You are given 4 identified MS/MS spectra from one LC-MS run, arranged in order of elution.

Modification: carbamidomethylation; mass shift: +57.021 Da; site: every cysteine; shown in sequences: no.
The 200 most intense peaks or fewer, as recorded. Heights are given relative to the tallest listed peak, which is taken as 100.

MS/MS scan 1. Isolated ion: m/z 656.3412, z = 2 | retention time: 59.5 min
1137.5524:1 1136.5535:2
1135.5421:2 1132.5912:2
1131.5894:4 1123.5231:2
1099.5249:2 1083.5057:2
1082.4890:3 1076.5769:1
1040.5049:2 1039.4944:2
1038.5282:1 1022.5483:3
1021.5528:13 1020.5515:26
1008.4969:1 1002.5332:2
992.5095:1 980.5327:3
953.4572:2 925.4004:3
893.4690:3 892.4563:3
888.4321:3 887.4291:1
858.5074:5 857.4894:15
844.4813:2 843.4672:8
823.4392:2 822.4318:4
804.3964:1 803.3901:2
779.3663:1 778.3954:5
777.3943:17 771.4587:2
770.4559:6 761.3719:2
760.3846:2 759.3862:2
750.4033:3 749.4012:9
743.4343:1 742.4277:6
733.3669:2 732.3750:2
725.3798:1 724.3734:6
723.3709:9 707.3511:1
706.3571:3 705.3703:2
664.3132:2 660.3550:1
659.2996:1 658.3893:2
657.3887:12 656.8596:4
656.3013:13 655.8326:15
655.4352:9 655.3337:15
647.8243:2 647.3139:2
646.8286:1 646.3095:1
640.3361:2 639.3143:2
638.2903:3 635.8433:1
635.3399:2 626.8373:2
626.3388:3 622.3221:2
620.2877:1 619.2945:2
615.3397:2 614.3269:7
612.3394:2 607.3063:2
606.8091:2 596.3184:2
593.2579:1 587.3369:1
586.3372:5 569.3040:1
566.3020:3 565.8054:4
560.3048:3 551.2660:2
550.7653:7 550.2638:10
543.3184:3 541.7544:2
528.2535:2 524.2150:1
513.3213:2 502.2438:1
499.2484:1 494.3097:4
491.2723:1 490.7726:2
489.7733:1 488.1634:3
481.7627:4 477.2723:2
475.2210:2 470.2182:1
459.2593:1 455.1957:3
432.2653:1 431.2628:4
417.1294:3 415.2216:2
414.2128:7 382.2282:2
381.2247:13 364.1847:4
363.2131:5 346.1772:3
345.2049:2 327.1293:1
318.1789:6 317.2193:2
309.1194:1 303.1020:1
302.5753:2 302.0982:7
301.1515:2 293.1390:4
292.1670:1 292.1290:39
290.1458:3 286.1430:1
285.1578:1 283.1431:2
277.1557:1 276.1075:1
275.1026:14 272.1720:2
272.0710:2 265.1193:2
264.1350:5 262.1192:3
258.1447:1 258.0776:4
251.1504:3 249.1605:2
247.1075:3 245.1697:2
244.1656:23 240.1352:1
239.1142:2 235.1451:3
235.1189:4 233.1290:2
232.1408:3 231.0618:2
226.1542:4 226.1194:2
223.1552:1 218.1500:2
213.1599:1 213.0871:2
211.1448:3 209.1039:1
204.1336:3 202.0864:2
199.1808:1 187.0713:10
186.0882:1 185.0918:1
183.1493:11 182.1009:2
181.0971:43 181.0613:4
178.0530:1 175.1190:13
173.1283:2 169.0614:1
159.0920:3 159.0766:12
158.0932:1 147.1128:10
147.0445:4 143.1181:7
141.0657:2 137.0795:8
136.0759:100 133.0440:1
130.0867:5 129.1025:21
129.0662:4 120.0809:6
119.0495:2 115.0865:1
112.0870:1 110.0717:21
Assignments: [(147.1128, "y1"), (244.1656, "y2"), (381.2247, "y3"), (494.3097, "y4"), (770.4559, "y6"), (857.4894, "y7"), (1020.5515, "y8"), (292.1290, "b2"), (455.1957, "b3"), (129.1025, "y1-H2O"), (130.0867, "y1-NH3"), (226.1542, "y2-H2O"), (363.2131, "y3-H2O"), (1002.5332, "y8-H2O"), (1131.5894, "y9-NH3"), (565.8054, "y9-H2O^2"), (275.1026, "b2-NH3"), (524.2150, "b4-H2O"), (264.1350, "a2"), (647.8243, "precursor-NH3^2"), (223.1552, "LH-CO internal"), (235.1189, "HP internal"), (249.1605, "LY-CO internal"), (251.1504, "LH internal"), (277.1557, "LY internal"), (346.1772, "YSL-H2O internal"), (364.1847, "YSL internal"), (414.2128, "YLH internal"), (477.2723, "SLYL internal"), (110.0717, "imm(H)"), (136.0759, "imm(Y)"), (137.0795, "imm(Y) 13C"), (245.1697, "y2 13C"), (276.1075, "b2-NH3 13C"), (382.2282, "y3 13C"), (566.3020, "y9-H2O^2 13C"), (771.4587, "y6 13C"), (1021.5528, "y8 13C"), (1022.5483, "y8 13C2"), (1132.5912, "y9-NH3 13C")]
Plausible peptides:
1. YQYSLYLHPK (0.99)
Calculated mass: 1310.6659 Da | From protein: Apolipophorin (GEV33_014302, A0A8J6LD42) | Protein's organism: Tenebrio molitor | Order not fixed by the main ion series: Y1-Q2, L5-Y6

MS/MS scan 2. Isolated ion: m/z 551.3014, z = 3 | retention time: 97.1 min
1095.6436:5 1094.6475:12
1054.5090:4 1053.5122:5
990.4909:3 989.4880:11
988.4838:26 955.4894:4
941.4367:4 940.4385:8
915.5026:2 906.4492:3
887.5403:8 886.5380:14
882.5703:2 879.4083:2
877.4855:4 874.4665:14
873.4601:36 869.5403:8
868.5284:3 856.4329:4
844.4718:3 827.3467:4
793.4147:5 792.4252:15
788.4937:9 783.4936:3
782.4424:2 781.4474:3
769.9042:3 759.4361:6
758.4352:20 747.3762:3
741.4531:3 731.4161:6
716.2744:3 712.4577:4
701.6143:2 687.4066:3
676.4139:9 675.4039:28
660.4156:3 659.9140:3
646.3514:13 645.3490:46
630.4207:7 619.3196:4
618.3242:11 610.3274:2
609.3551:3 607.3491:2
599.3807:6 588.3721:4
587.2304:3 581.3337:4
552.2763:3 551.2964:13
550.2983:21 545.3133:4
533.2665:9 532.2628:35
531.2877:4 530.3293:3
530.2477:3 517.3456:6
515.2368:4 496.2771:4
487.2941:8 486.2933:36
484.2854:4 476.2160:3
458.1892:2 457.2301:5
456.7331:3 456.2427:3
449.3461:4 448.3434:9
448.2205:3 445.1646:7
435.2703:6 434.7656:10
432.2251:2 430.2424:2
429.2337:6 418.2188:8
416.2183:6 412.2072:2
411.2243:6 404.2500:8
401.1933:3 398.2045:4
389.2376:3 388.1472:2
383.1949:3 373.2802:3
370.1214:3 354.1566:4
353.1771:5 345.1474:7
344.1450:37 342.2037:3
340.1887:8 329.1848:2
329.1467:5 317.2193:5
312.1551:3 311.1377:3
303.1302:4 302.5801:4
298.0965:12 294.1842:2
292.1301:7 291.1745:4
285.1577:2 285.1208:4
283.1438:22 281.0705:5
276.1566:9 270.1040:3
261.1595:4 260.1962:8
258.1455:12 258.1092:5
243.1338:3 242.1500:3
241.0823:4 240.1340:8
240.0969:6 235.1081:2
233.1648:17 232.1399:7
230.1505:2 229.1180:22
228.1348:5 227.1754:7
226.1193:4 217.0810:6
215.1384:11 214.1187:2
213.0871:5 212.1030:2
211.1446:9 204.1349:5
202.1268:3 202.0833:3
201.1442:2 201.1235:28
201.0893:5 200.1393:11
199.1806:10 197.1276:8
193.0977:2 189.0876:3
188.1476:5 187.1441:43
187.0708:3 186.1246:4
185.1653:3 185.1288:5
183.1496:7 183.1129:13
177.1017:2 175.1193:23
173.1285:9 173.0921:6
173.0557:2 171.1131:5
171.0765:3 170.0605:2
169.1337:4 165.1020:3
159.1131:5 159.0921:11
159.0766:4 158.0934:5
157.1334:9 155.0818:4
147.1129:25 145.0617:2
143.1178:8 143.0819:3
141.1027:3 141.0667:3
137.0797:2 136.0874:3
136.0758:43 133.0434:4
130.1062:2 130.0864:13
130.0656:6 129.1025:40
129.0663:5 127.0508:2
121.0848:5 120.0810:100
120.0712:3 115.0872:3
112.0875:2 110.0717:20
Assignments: [(147.1129, "y1"), (276.1566, "y2"), (389.2376, "y3"), (486.2933, "y4"), (599.3807, "y5"), (712.4577, "y6"), (783.4936, "y7"), (882.5703, "y8"), (1094.6475, "y10"), (769.9042, "y13^2"), (261.1595, "b2"), (940.4385, "b8"), (1053.5122, "b9"), (129.1025, "y1-H2O"), (130.0864, "y1-NH3"), (258.1455, "y2-H2O"), (130.0656, "y2-NH3^2"), (607.3491, "y11-H2O^2"), (233.1648, "a2"), (312.1551, "PDV internal"), (340.1887, "PLE internal"), (383.1949, "PDVA internal"), (445.1646, "FCH internal"), (496.2771, "PDVAL internal"), (110.0717, "imm(H)"), (120.0810, "imm(F)"), (133.0434, "imm(C(cam))"), (121.0848, "imm(F) 13C"), (130.1062, "y1-H2O 13C"), (487.2941, "y4 13C"), (941.4367, "b8 13C"), (1054.5090, "b9 13C"), (1095.6436, "y10 13C")]
Plausible peptides:
1. IFCHPDVALLPLEK (0.99)
Calculated mass: 1650.8803 Da | Order not fixed by the main ion series: C3-H4, P5-D6

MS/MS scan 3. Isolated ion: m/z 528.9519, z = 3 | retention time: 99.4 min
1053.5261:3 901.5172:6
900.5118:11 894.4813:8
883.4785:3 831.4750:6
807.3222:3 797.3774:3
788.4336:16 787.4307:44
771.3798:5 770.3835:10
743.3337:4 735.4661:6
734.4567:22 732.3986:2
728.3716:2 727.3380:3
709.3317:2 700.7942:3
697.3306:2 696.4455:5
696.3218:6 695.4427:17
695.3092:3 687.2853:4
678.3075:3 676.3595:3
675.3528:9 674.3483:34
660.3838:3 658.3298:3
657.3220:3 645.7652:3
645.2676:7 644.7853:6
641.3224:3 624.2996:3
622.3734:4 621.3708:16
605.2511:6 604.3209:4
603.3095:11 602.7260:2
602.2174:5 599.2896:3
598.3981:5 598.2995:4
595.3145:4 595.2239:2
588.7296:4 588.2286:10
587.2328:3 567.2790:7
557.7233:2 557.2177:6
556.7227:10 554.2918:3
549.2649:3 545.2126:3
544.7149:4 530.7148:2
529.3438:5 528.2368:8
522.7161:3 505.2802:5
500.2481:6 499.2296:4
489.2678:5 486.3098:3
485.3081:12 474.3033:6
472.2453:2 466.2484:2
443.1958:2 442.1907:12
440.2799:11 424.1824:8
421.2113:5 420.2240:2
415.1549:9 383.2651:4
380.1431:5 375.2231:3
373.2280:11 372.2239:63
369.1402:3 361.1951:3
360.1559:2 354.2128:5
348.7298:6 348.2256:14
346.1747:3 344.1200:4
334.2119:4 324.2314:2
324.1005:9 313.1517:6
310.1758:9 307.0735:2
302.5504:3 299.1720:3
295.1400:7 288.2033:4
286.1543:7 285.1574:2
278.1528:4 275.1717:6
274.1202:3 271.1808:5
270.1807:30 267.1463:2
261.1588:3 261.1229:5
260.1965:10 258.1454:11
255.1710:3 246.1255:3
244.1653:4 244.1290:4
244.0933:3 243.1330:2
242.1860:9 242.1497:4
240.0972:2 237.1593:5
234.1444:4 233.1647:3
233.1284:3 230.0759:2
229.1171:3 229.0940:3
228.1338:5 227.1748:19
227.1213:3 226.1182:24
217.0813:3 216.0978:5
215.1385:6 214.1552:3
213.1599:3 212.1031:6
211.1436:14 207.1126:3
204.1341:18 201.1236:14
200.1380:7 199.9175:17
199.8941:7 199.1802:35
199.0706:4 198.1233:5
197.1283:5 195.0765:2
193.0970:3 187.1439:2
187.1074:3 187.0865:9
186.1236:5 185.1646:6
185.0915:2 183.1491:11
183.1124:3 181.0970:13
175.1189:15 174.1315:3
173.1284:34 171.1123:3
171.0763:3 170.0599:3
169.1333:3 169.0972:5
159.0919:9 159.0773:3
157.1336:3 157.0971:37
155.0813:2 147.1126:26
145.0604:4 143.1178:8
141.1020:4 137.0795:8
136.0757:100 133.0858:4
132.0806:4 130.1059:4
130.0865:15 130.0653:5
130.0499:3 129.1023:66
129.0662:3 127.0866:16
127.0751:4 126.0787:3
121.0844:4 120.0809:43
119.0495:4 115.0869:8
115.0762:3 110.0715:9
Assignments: [(147.1126, "y1"), (204.1341, "y2"), (275.1717, "y3"), (372.2239, "y4"), (485.3081, "y5"), (598.3981, "y6"), (695.4427, "y7"), (348.2256, "y7^2"), (286.1543, "b2"), (598.2995, "b5"), (727.3380, "b6"), (129.1023, "y1-H2O"), (130.0865, "y1-NH3"), (186.1236, "y2-H2O"), (187.1074, "y2-NH3"), (258.1454, "y3-NH3"), (354.2128, "y4-H2O"), (709.3317, "b6-H2O"), (226.1182, "PAG internal"), (295.1400, "PQS-H2O internal"), (313.1517, "PQS internal"), (380.1431, "SEY internal"), (442.1907, "PQSE internal"), (499.2296, "WPQS internal"), (136.0757, "imm(Y)"), (159.0919, "imm(W)"), (137.0795, "imm(Y) 13C"), (227.1213, "PAG internal 13C"), (348.7298, "y7^2 13C"), (373.2280, "y4 13C"), (443.1958, "PQSE internal 13C"), (486.3098, "y5 13C"), (696.4455, "y7 13C")]
Plausible peptides:
1. VWPQSEYPLIPAGK (0.99)
Calculated mass: 1583.8348 Da | From protein: Catalase core domain-containing protein (GEV33_012579, A0A8J6H8U8) | Protein's organism: Tenebrio molitor | Order not fixed by the main ion series: V1-W2, P3-S5

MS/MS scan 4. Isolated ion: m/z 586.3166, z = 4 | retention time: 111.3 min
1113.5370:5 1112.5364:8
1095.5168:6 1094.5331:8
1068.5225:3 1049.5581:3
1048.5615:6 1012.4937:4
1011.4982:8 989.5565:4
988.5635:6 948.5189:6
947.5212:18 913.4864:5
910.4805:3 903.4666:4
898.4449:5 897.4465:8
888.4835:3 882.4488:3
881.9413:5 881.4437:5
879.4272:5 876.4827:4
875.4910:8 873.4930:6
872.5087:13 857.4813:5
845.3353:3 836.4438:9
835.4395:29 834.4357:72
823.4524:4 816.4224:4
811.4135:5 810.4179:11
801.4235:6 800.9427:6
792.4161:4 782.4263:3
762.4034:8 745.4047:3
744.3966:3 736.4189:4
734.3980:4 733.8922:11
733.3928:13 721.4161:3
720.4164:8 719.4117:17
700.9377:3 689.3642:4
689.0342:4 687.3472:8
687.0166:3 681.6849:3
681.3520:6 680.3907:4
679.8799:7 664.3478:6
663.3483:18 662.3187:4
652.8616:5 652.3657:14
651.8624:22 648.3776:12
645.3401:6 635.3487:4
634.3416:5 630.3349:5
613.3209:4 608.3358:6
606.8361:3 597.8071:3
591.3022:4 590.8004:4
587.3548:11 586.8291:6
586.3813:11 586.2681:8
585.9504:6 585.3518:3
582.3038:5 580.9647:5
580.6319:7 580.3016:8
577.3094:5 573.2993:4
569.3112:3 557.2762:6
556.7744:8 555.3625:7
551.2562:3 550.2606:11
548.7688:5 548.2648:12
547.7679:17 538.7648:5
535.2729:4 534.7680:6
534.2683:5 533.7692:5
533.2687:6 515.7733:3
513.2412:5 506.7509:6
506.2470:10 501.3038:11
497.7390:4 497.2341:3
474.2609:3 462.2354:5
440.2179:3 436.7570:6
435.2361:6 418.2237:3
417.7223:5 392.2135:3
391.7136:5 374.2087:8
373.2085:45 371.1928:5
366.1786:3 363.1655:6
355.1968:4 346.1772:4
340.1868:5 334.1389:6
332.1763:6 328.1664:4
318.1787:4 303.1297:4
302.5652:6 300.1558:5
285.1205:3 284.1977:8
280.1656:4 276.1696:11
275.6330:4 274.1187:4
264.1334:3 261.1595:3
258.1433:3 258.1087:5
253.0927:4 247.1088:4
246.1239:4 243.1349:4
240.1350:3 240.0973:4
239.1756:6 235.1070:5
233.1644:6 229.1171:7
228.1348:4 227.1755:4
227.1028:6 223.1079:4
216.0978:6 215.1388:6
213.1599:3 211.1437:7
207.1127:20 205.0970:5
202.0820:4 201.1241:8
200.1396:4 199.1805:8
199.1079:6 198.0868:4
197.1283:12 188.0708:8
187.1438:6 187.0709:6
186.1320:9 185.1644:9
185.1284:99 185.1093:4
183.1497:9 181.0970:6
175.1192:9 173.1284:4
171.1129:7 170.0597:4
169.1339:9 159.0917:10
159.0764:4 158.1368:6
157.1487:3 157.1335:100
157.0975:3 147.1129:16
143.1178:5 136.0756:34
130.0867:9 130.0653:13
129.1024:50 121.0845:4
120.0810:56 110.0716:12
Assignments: [(147.1129, "y1"), (373.2085, "y3"), (501.3038, "y4"), (648.3776, "y5"), (719.4117, "y6"), (834.4357, "y7"), (417.7223, "y7^2"), (947.5212, "y8"), (474.2609, "y8^2"), (1048.5615, "y9"), (881.4437, "y15^2"), (687.0166, "y18^3"), (185.1284, "b2"), (284.1977, "b3"), (129.1024, "y1-H2O"), (130.0867, "y1-NH3"), (258.1433, "y2-H2O"), (355.1968, "y3-H2O"), (816.4224, "y7-H2O"), (573.2993, "y10-NH3^2"), (157.1335, "a2"), (159.0764, "DA-CO internal"), (169.1339, "VP-CO internal"), (171.1129, "PT-CO internal"), (173.1284, "TV-CO internal"), (181.0970, "PT-H2O internal"), (185.1644, "LV-CO internal"), (187.0709, "DA internal"), (187.1438, "TI-CO internal"), (197.1283, "VP internal"), (198.0868, "NT-H2O internal"), (199.1079, "PT internal"), (201.1241, "TV internal"), (202.0820, "SN internal"), (207.1127, "FS-CO internal"), (213.1599, "LV internal"), (215.1388, "TI internal"), (216.0978, "NT internal"), (227.1028, "PE internal"), (229.1171, "DL internal"), (233.1644, "LF-CO internal"), (235.1070, "FS internal"), (253.0927, "HD internal"), (261.1595, "LF internal"), (276.1696, "FK internal"), (285.1205, "SNT-H2O internal"), (300.1558, "IDA internal"), (303.1297, "SNT internal"), (334.1389, "DAF internal"), (366.1786, "HDL internal"), (435.2361, "PTVH internal"), (462.2354, "LFSN internal"), (550.2606, "PTVHD internal"), (663.3483, "PTVHDL internal"), (110.0716, "imm(H)"), (120.0810, "imm(F)"), (121.0845, "imm(F) 13C"), (158.1368, "a2 13C"), (186.1320, "b2 13C"), (374.2087, "y3 13C"), (418.2237, "y7^2 13C"), (664.3478, "PTVHDL internal 13C"), (720.4164, "y6 13C"), (721.4161, "y6 13C2"), (835.4395, "y7 13C"), (836.4438, "y7 13C2"), (881.9413, "y15^2 13C"), (882.4488, "y15^2 13C2"), (948.5189, "y8 13C"), (1049.5581, "y9 13C")]
Plausible peptides:
1. ALVPTVHDLFSNTIDAFKPEK (0.99)
Calculated mass: 2341.2318 Da | From protein: Uncharacterized protein (GEV33_009955, A0A8J6HDU3) | Protein's organism: Tenebrio molitor | Order not fixed by the main ion series: A1-L2, P4-V6, H7-N12, P19-E20

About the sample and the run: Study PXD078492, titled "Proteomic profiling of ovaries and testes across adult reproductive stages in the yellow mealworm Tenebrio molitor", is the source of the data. Organism(s): Tenebrio molitor. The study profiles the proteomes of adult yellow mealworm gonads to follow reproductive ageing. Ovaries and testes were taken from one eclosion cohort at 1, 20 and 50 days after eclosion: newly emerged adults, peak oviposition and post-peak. Gonad proteins digested to peptides; EASY-nLC 1200 with C18 trap and 15 cm analytical column, 120-min gradient, Q Exactive HF, data-dependent acquisition. Conditions of this sample: material: ovary; time: 1 days post-eclosion. Protein cleavage by trypsin. The mass spectrometer used was Q Exactive HF, with HCD as the fragmentation method.